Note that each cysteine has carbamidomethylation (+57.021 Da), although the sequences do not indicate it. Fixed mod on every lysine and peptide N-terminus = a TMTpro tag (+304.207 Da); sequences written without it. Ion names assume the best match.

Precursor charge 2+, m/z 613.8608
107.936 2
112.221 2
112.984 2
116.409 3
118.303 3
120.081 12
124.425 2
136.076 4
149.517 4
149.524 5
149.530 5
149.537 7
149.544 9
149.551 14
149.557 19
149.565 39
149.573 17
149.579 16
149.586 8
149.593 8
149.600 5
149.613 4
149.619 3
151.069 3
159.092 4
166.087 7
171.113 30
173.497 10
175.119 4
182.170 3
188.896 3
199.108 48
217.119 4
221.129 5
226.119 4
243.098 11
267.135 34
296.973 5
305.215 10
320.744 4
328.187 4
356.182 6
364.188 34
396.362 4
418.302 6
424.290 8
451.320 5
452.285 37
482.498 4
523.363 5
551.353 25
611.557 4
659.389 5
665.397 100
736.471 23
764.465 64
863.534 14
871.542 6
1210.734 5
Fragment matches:
166.087  y1
267.135  y2
364.188  y3
452.285  b1
551.353  b2
665.397  b3
764.465  b4
863.534  b5
424.290  a1
523.363  a2
736.471  a4
171.113  int PT-CO
199.108  int PT
120.081  imm F
305.215  whole tag
Suggested sequence: FVNVVPTF
ID confidence: very high, 99%
Lower-ranked matches: none in contention
Mods: only the fixed ones
Theoretical neutral mass: 1225.7032 Da
Precursor mass error: +3.2 ppm
Intensity explained: 61%
Bonds covered: 7 of 7
Protein: Ubiquitin-like FUBI-ribosomal protein eS30 fusion protein (Fau, P62862)
Protein positions: 116-123
Measured neutral mass: 1225.707 Da
Termini: one end was not made by the enzyme

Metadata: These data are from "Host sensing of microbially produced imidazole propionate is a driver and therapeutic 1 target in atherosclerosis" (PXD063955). The origin of the sample is Mus musculus. Cleaved with trypsin. Tandem mass spectra were obtained on Orbitrap Fusion by means of HCD fragmentation.